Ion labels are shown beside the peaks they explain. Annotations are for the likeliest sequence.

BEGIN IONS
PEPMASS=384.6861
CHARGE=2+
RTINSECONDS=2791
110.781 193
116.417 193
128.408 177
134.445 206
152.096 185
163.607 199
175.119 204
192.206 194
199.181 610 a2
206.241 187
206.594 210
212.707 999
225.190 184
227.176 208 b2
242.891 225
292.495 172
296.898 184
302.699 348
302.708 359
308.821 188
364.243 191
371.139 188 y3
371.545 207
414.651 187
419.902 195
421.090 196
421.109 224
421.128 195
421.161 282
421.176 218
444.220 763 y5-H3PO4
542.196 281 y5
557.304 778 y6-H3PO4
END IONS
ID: IINGKS[Phospho]G - 0.95
Formula: C29H54N9O13P; Monoisotopic mass: 767.3579 Da; Bond coverage: 2 of 6; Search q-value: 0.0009; Peptide ends: one end was not made by the enzyme; Stretches of unproven order: N3-G4, K5-G7

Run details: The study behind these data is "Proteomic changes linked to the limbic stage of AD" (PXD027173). Biological source: Homo sapiens. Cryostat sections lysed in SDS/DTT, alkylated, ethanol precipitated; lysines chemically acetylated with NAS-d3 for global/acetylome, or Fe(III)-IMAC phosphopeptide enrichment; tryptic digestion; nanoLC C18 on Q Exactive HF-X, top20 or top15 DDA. Experimental condition: material: brain tissue, CA1 field of hippocampus; clinical group: Alzheimer's disease (Braak stage III-IV); extract: Fe(III)-IMAC phosphopeptide enrichment. The proteins were cleaved with trypsin. Fragmentation technique: HCD.